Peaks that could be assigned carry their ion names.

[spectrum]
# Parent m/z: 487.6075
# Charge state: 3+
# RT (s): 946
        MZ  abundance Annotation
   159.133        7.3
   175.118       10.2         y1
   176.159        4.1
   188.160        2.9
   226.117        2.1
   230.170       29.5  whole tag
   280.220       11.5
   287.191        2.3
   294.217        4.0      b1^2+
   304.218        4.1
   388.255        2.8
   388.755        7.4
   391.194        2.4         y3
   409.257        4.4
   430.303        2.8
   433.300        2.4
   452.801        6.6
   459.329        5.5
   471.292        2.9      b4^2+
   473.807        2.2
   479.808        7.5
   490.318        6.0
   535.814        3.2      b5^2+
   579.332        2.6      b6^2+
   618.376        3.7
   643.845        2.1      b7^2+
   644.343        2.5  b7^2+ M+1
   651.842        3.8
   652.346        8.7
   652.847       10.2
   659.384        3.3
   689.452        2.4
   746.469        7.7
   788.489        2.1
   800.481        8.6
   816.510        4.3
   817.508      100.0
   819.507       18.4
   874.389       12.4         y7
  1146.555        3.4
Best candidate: (tmt)-K(tmt)PQEESER
Posterior probability: 90%
Could also be: none in contention
Mods: a TMT 6/10/11-plex tag on the N-terminus and a TMT 6/10/11-plex tag on K1
Formula: C56[13C]8H107N15[15N]2O21
Calculated monoisotopic mass: 1459.8037 Da
Matched intensity: 22%
Organism: Homo sapiens
Stretches of unproven order: P2-E4

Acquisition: The sample comes from Homo sapiens. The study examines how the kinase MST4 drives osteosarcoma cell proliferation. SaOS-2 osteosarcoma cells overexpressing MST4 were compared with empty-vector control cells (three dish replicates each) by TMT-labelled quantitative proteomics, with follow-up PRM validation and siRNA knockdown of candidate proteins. Sample conditions: strain: SaOS-2; material: osteosarcoma cells; tmt mix: MST4 overexpression and empty vector control, three replicates each. Protease for the digest: trypsin. These are HCD spectra acquired on Orbitrap Fusion.